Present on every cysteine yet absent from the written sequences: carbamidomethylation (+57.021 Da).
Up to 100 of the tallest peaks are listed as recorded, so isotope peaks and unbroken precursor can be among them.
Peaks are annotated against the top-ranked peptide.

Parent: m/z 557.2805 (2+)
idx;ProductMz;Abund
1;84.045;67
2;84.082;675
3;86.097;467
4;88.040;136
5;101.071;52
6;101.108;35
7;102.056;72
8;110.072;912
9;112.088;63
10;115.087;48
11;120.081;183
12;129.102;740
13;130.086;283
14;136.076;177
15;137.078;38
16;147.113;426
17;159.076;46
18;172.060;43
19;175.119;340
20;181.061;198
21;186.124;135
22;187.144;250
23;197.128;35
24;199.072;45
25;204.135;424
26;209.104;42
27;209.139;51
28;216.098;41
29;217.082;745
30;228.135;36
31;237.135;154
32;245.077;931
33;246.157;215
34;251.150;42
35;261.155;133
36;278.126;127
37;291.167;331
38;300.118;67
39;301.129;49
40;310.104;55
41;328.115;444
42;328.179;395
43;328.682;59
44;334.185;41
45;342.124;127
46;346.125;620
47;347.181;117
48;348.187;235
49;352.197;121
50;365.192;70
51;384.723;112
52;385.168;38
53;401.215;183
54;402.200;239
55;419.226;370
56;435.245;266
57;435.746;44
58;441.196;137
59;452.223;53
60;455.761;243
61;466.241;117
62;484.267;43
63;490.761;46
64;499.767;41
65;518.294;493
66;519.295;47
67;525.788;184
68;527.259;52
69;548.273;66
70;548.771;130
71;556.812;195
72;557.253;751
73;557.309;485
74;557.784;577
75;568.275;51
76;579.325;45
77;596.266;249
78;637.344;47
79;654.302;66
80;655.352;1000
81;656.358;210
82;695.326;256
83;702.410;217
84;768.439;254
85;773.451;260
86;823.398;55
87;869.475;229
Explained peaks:
147.113,y1+
204.135,y2+
291.167,y3+
419.226,y4+
518.294,y5+
655.352,y6+
328.179,y6++
768.439,y7+
384.723,y7++
869.475,y8+
435.245,y8++
499.767,y9++
245.077,b2+
346.125,b3+
596.266,b5+
823.398,b7+
129.102,y1-H2O+
130.086,y1-NH3+
186.124,y2-H2O+
401.215,y4-H2O+
402.200,y4-NH3+
637.344,y6-H2O+
490.761,y9-H2O++
328.115,b3-H2O+
441.196,b4-H2O+
88.040,a1+
217.082,a2+
568.275,a5+
548.273,precursor-H2O++
548.771,precursor-NH3++
209.139,internal HV-CO
216.098,internal QS
228.135,internal VQ
237.135,internal HV
251.150,internal IH
334.185,internal TIH-H2O
352.197,internal TIH
365.192,internal HVQ
452.223,internal HVQS
84.045,imm(E-H2O)
84.082,imm(K-NH3)
86.097,imm(L/I)
101.071,imm(Q)
101.108,imm(K)
102.056,imm(E)
110.072,imm(H)
328.682,y6++ isotope
435.746,y8++ isotope
519.295,y5+ isotope
656.358,y6+ isotope
Matches:
1. DETIHVQSGK, probability 0.99
Modified residues: none
Monoisotopic mass: 1112.5462 Da
Mass error: +0.2 ppm
Matched intensity: 68%
Bonds covered: 9 of 9
Neutral mass: 1112.546 Da
Probably mixed in: M[Oxidation]GHAGAIISGGK (2+), giving y3+ 261.155, b3+ 342.124, y4+ 348.187, b7+ 654.302, y8+ 702.410, y9+ 773.451

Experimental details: The sample comes from Myxococcus xanthus DK 1622. Recorded for this sample: strain: DK1622 derivative. The proteins underwent trypsin digestion. For these measurements the instrument was Q Exactive.